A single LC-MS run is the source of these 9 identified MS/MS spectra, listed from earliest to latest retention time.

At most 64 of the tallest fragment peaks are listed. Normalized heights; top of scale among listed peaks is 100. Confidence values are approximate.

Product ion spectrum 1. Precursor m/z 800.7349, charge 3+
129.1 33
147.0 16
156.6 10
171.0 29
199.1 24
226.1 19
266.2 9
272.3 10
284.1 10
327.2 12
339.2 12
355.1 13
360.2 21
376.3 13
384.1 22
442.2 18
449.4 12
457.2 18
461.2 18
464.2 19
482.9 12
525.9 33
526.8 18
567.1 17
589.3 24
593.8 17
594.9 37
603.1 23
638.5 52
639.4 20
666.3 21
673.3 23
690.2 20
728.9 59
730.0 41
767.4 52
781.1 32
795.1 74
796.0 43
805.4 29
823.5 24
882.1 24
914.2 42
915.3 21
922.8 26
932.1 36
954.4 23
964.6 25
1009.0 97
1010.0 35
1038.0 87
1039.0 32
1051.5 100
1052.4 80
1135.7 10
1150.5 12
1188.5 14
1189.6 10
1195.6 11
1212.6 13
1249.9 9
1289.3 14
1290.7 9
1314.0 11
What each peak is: 129.1 (y1-H2O+) | 147.0 (y1+) | 171.0 (a2+ or y3++) | 199.1 (b2+) | 266.2 (y2-H2O+) | 284.1 (y2+) | 327.2 (b3+) | 384.1 (b4+) | 442.2 (y4+) | 464.2 (b5-NH3+) | 594.9 (y12++) | 638.5 (y6+) | 639.4 (y6+ iso1) | 666.3 (b14-H2O++) | 673.3 (y21+++) | 767.4 (b16++) | 781.1 (y16++) | 795.1 (precursor-H2O+++) | 882.1 (b19++) | 932.1 (y19++) | 954.4 (y10+) | 1009.0 (y21++) | 1038.0 (y22++) | 1051.5 (y11+) | 1052.4 (y11+ iso1) | 1150.5 (y24++) | 1188.5 (y12+) | 1189.6 (y12+ iso1) | 1212.6 (b13+)
Best hit: TPQGPGSNTGTLTHPSAGTPVTGHK
Chance of being right: 99%
Modified residues: none | Precursor neutral mass: 2399.183 Da | Residues whose order the peaks leave open: P5-G6, S7-T9, G10-T13, A17-T19, P20-V21, T22-G23

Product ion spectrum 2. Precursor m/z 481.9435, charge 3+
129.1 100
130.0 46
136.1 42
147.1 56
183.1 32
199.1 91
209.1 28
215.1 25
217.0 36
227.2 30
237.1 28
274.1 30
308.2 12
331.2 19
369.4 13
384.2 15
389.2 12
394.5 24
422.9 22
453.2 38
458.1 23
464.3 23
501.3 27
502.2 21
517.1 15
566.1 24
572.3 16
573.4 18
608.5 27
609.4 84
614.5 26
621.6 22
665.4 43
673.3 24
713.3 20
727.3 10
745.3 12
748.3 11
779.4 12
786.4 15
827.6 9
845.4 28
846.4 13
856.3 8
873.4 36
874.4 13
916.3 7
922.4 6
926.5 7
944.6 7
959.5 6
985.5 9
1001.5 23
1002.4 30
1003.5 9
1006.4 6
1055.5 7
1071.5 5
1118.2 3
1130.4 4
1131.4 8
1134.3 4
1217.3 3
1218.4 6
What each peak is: 129.1 (y1-H2O+) | 147.1 (y1+) | 199.1 (a2+) | 209.1 (b2-H2O+) | 227.2 (b2+) | 501.3 (y9++) | 566.1 (y10++) | 609.4 (y11++) | 673.3 (y5+) | 786.4 (y6+) | 873.4 (y7+) | 874.4 (y7+ iso1) | 926.5 (y8-H2O+) | 944.6 (y8+) | 1001.5 (y9+) | 1130.4 (y10+)
Best hit: IISEGASILRQEK
Chance of being right: 99%
Modified residues: none | Precursor neutral mass: 1442.809 Da | Residues whose order the peaks leave open: L9-E12

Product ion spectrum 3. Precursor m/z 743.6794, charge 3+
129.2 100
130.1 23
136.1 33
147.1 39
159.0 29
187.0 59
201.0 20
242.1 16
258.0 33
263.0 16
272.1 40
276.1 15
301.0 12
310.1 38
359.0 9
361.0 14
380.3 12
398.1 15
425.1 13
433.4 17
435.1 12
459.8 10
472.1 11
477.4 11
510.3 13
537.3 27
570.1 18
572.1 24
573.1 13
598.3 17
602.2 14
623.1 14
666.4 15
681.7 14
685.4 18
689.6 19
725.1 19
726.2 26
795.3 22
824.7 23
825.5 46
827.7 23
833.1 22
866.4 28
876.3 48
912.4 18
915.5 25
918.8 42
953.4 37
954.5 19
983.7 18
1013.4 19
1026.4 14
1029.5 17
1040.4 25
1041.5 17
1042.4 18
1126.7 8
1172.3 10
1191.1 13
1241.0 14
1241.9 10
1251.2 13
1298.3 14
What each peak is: 136.1 (imm(Y)) | 147.1 (y1+) | 159.0 (a2+) | 187.0 (b2+) | 258.0 (b3+) | 477.4 (y8++) | 537.3 (y4+) | 602.2 (y10++) | 666.4 (y5+) | 795.3 (y6+) | 866.4 (y7+) | 912.4 (b8+) | 953.4 (y8+) | 954.5 (y8+ iso1) | 1026.4 (b9+) | 1040.4 (y9+) | 1041.5 (y9+ iso1) | 1042.4 (b18++)
Best hit: GEAEFHLQNYSSAEESFRK
Chance of being right: 99%
Modified residues: none | Precursor neutral mass: 2228.016 Da | Residues whose order the peaks leave open: G1-E2, E4-Q8, S16-R18

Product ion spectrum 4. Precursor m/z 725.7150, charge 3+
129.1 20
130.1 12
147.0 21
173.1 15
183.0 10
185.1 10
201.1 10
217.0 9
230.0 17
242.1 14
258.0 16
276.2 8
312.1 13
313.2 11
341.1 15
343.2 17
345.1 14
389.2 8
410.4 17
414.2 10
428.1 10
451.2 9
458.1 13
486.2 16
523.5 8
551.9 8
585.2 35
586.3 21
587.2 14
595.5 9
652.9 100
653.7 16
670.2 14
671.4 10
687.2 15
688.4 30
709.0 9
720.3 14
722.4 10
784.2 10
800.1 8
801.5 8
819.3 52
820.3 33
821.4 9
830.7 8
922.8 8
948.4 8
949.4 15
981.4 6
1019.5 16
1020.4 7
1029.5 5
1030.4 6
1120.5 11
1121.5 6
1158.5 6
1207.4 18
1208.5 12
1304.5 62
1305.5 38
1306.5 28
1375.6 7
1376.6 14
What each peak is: 129.1 (y1-H2O+) | 147.0 (y1+) | 183.0 (b2-H2O+) | 201.1 (b2+) | 258.0 (y2-H2O+) | 389.2 (y3+) | 410.4 (y7++) | 458.1 (b4+) | 551.9 (y10-H2O++) | 585.2 (y5+) | 652.9 (y12++) | 687.2 (b6+) | 688.4 (y13++) | 722.4 (y6+) | 819.3 (y7+) | 820.3 (y7+ iso1) | 948.4 (y8+) | 1019.5 (y9+) | 1020.4 (y9+ iso1) | 1120.5 (y10+) | 1121.5 (y10+ iso1) | 1207.4 (y11+) | 1208.5 (y11+ iso1) | 1304.5 (y12+) | 1305.5 (y12+ iso1) | 1375.6 (y13+)
Best hit: ISEQTQLAPSTAEPHPVLEK
Chance of being right: 99%
Modified residues: none | Precursor neutral mass: 2174.123 Da | Residues whose order the peaks leave open: I1-S2, E3-Q4, T5-Q6, P16-V17, L18-E19

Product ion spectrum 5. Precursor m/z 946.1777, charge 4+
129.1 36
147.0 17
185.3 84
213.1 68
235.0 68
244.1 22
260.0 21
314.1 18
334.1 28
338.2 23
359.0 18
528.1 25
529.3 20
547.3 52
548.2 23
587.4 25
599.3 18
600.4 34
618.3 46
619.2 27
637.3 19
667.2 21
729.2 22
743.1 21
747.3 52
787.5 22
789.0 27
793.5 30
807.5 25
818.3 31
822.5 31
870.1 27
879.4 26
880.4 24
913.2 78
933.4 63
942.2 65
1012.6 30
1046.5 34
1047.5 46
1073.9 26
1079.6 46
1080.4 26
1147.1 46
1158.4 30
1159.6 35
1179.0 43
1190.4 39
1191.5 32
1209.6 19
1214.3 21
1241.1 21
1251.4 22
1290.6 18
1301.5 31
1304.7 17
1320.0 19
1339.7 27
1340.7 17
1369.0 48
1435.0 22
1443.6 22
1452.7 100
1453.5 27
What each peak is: 129.1 (y1-H2O+) | 147.0 (y1+) | 213.1 (b2+) | 260.0 (y2+) | 528.1 (b5-H2O+) | 547.3 (y5+) | 548.2 (y5+ iso1) | 618.3 (y6+) | 729.2 (y7-H2O+) | 747.3 (y7+) | 818.3 (y8+) | 879.4 (b8+) | 1012.6 (b27+++) | 1046.5 (y10+) | 1047.5 (y28+++) | 1079.6 (y29+++) | 1147.1 (y31+++) | 1158.4 (y11-NH3+) | 1190.4 (y32+++) | 1241.1 (y22++) | 1290.6 (y23++ or y12+) | 1301.5 (b12+) | 1369.0 (b24++)
Best hit: LVMTTPHVPEPVHAENDHDDEQDENNAEASAELK
Chance of being right: 90%
Modified residues: none | Precursor neutral mass: 3780.682 Da | Residues whose order the peaks leave open: L1-V2, H7-V8, P9-V12, H13-E24, S30-E32

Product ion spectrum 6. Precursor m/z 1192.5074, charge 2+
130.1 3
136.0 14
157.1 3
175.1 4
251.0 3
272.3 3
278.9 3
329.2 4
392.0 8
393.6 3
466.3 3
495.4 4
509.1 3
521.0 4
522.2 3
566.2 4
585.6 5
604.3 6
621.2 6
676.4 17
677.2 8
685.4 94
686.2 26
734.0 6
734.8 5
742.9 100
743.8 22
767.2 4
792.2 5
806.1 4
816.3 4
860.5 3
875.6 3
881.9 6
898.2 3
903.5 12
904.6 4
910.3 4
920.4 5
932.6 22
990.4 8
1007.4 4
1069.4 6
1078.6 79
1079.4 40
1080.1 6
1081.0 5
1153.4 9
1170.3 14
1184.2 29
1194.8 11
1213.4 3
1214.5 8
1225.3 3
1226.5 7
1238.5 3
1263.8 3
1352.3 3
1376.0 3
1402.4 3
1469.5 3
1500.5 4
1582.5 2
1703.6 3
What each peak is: 136.0 (imm(Y)) | 157.1 (y1-H2O+) | 175.1 (y1+) | 272.3 (y2+) | 329.2 (y3+) | 392.0 (b3+) | 521.0 (b4+) | 585.6 (y11++) | 604.3 (b5-H2O+) | 621.2 (y12++) | 676.4 (y13-H2O++) | 685.4 (y13++) | 742.9 (y14++) | 767.2 (b6-H2O+) | 816.3 (y8-NH3+) | 903.5 (y9-NH3+) | 904.6 (y9-NH3+ iso1) | 920.4 (y9+) | 932.6 (y17++) | 990.4 (y10-NH3+) | 1007.4 (y10+) | 1078.6 (y19++) | 1153.4 (y11-NH3+) | 1170.3 (y11+) | 1184.2 (precursor-NH3++) | 1214.5 (b10+) | 1582.5 (y15-NH3+)
Best hit: [Acetyl]-ADYETYDDQAYSSFGGSRGPR
Chance of being right: 99%
Modified residues: acetylation on the N-terminus | Precursor neutral mass: 2383.000 Da | Residues whose order the peaks leave open: A1-D2, T5-D7, S13-R18

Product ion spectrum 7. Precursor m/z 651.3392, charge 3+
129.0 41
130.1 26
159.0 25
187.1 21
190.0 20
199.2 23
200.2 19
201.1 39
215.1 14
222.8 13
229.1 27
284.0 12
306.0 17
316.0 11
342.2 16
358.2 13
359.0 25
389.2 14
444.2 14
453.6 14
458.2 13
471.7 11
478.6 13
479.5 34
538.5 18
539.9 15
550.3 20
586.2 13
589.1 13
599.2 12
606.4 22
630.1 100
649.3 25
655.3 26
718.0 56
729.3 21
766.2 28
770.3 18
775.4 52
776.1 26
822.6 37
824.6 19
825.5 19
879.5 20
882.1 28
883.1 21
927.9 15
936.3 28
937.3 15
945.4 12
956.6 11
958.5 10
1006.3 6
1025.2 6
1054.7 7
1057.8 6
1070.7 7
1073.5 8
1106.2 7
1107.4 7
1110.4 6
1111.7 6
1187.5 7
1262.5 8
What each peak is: 190.0 (b1+) | 222.8 (y3++) | 444.2 (y3+) | 478.6 (y8++) | 550.3 (y14+++) | 630.1 (y5+) | 649.3 (y11++) | 718.0 (y12++) | 729.3 (y6+) | 766.2 (b6-H2O+) | 775.4 (y13++) | 882.1 (y15++) | 1110.4 (b9+)
Best hit: [Acetyl]-M[Oxidation]NVDHEVNLLVGEIRR
Chance of being right: 99%
Modified residues: acetylation on the N-terminus and oxidation on M1 | Precursor neutral mass: 1950.996 Da | Residues whose order the peaks leave open: E6-N8, G12-E13, I14-R16

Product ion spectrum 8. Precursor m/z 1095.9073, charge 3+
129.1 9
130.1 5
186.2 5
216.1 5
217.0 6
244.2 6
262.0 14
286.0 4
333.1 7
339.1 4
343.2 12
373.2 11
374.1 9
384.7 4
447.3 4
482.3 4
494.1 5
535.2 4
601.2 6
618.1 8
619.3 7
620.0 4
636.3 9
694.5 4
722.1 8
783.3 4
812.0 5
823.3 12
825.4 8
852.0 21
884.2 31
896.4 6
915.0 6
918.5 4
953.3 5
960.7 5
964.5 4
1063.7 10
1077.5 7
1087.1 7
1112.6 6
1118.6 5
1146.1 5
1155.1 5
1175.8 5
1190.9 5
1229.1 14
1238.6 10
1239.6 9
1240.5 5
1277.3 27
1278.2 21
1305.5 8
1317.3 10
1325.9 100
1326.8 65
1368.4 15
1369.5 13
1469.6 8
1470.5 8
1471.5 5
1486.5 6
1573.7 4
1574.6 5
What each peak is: 129.1 (y1-H2O+) | 262.0 (b2+) | 333.1 (b3+) | 343.2 (y3+) | 535.2 (b5+) | 620.0 (y12++) | 636.3 (b6+) | 825.4 (y8+) | 852.0 (y26+++) | 884.2 (y27+++) | 915.0 (y18++) | 1229.1 (y25++) | 1238.6 (y12+) | 1239.6 (y12+ iso1) | 1277.3 (y26++) | 1325.9 (y27++) | 1573.7 (y15+)
Best hit: FNASDTPPPATISSAAALSFTPTSKPNATVPVK
Chance of being right: 90%
Modified residues: none | Precursor neutral mass: 3284.700 Da | Residues whose order the peaks leave open: F1-N2, S4-D5, P9-A15, A16-L18, S19-T21, P22-K25, P26-V30, P31-K33

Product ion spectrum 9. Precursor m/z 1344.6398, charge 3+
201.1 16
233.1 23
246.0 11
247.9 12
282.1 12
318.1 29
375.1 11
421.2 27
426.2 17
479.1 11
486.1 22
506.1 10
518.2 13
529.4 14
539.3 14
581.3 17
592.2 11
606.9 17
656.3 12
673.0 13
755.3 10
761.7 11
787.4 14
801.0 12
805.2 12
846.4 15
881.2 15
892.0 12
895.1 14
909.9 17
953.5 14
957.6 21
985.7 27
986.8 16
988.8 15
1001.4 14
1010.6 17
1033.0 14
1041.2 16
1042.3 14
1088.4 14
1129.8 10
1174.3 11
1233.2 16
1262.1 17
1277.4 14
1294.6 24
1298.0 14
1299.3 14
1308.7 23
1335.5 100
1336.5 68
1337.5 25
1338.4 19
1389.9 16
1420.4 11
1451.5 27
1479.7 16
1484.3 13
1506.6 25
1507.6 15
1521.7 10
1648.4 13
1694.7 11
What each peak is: 246.0 (b2+) | 247.9 (y2+) | 506.1 (b4+) | 581.3 (y5+) | 881.2 (y8+) | 985.7 (y18++) | 1010.6 (y9+) | 1335.5 (y12+) | 1336.5 (y12+ iso1) | 1484.3 (y28++) | 1506.6 (b13+) | 1507.6 (b13+ iso1) | 1521.7 (y14+)
Best hit: MNPYPVPEHLDNVPTTSGIPYGMSVPLDESNVFADTK
Chance of being right: 90%
Modified residues: none | Precursor neutral mass: 4030.898 Da | Residues whose order the peaks leave open: M1-N2, P3-Y4, P5-H9, L10-V13, P14-I19, P20-M23, S24-V25, P26-D28, S30-V32, F33-D35, T36-K37

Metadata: Sample species: Xenopus laevis. The sample: material: egg extract; extract: biotinylated H3.3 N-terminal tail peptide pull-down, streptavidin beads. Protein cleavage by trypsin. Measured on Orbitrap Fusion (HCD). Low-resolution MS/MS; allow 0.5 m/z on fragment masses.